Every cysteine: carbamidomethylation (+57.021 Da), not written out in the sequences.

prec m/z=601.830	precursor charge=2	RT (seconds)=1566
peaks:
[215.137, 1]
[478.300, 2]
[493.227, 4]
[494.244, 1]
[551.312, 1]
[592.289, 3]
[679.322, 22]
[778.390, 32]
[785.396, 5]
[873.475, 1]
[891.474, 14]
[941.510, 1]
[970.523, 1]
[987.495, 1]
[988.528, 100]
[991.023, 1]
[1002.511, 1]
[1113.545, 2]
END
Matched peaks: b2 = 215.137, y5 = 493.227, y11^2 = 551.312, y6 = 592.289, y7 = 679.322, y8 = 778.390, y9-H2O = 873.475, y9 = 891.474, y10-H2O = 970.523, y10 = 988.528
Proposed sequence: TIPLVSVSSDGK (confidence 99%)
Modifications: none; Chemical formula: C52H91N13O19; Calculated mass: 1201.6554 Da; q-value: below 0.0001; Residues whose order the peaks leave open: S8-K12

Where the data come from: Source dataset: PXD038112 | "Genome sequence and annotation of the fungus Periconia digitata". Sample source (organism): Periconia digitata. Sample conditions: strain: Y3 (CNCM I-4278); material: mycelium. Cleavage enzyme: trypsin. Which instrument? timsTOF Pro.